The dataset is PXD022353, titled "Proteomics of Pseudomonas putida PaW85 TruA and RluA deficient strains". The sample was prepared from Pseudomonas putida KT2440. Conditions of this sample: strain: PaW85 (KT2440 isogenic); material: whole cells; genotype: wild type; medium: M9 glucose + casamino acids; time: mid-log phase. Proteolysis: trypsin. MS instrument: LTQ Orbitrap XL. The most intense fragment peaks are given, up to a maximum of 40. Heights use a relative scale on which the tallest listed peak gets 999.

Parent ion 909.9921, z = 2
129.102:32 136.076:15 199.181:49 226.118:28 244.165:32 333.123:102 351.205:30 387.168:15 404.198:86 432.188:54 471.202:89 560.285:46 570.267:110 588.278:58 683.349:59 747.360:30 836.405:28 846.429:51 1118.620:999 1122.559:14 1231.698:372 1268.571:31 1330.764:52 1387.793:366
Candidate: SGMGVGVLPIYSAIEGLR
How sure: 0.90
Modifications: none
Theoretical neutral mass: 1817.9710 Da
Share of listed intensity explained: 85%
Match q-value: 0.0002
Source protein: LysR family transcriptional regulator (PP_1262, Q88NF0)
Residues: 235-252
Protein's organism: Pseudomonas putida
Precursor neutral mass: 1817.970 Da
Order not shown by the fragments: S1-G4, P9-R18
Fragment ions:
ion	m/z
imm Y	136.08
b4	333.12
b5	432.19
b6-18	471.20
a7	560.29
b7-18	570.27
b7	588.28
b8-18	683.35
y10	1118.62
y11	1231.70
y12	1330.76
y13	1387.79